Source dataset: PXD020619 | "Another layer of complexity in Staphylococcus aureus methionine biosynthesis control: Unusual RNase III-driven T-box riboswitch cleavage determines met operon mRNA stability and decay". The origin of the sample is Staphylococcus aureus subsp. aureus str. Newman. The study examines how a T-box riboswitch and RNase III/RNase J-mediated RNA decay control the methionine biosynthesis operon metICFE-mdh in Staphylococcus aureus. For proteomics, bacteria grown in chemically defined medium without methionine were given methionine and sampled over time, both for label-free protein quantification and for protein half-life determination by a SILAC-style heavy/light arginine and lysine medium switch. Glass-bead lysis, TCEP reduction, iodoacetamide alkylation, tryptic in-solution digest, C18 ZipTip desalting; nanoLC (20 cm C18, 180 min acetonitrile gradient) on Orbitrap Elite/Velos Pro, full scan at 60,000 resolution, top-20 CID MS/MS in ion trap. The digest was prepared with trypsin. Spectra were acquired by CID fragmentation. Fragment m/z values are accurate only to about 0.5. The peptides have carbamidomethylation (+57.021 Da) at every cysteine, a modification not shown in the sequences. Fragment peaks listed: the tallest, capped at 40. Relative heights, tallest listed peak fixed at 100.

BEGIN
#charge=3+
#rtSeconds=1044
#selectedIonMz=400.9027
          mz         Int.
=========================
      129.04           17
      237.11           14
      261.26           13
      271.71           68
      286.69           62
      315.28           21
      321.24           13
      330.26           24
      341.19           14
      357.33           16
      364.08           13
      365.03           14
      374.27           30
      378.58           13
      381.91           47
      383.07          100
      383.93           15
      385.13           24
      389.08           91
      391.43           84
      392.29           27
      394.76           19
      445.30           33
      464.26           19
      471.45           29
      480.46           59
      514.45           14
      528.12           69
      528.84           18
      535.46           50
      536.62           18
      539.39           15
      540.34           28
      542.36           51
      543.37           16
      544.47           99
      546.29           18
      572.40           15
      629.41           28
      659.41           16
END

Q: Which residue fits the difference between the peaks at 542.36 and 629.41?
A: Peak-to-peak difference 87.05; matches serine (S), residue mass 87.03.

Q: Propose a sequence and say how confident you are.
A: IKKSDSPALNK
ID confidence: high

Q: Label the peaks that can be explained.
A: 129.04 is y1-H2O, 261.26 is y2, 271.71 is y5 2+, 286.69 is b5 2+, 315.28 is y6 2+, 330.26 is b6 2+, 374.27 is y3, 445.30 is y4, 480.46 is y9 2+, 528.12 is b10 2+, 542.36 is y5, 543.37 is y5 isotope, 544.47 is y10 2+, 572.40 is b5, 629.41 is y6, 659.41 is b6

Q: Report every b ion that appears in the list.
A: b5, b6 and b10.